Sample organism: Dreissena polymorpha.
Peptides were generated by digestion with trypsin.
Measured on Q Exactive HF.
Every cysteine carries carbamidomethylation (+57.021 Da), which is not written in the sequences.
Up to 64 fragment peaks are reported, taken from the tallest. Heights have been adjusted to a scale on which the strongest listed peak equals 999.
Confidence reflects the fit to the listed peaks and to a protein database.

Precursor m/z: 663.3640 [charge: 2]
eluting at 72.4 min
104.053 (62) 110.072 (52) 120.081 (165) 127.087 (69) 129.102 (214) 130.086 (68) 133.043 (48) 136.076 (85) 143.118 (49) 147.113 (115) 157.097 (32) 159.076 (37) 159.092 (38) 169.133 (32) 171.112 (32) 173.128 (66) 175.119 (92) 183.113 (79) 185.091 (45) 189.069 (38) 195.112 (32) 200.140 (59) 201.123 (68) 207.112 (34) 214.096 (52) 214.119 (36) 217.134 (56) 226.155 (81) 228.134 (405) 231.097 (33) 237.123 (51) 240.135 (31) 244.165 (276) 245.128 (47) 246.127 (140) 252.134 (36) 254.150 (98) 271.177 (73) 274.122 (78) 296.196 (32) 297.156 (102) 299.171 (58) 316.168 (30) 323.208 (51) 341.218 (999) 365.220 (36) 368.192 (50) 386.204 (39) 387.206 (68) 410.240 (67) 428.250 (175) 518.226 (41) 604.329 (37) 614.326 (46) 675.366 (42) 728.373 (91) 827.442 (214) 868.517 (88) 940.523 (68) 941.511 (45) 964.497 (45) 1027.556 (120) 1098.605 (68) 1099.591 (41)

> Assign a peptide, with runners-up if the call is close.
{"GGLASIVNWSPPK": "99%"}

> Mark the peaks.
mz,ion
129.102,y(1)-H2O
130.086,y(1)-NH3
143.118,internal-GL-CO
147.113,y(1)
157.097,internal-SP-CO
159.076,internal-AS
159.092,immonium W
171.112,internal-GL
173.128,internal-SI-CO
183.113,internal-SI-H2O
185.091,internal-SP
195.112,internal-PP
200.140,a(3)
201.123,internal-SI
214.119,internal-VN
226.155,y(2)-H2O
228.134,b(3)
244.165,y(2)
271.177,a(4)
299.171,b(4)
323.208,y(3)-H2O
341.218,y(3)
368.192,b(5)-H2O
386.204,b(5)
410.240,y(4)-H2O
428.250,y(4)
614.326,y(5)
728.373,y(6)
827.442,y(7)
940.523,y(8)
1027.556,y(9)

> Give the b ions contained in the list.
b3, b4 and b5.

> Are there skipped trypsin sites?
None.

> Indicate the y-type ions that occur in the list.
y1, y2, y3, y4, y5, y6, y7, y8 and y9.

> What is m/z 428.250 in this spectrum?
The peak at m/z 428.250 is assigned to y(4), which represents the last 4 residues (SPPK), charge 1+.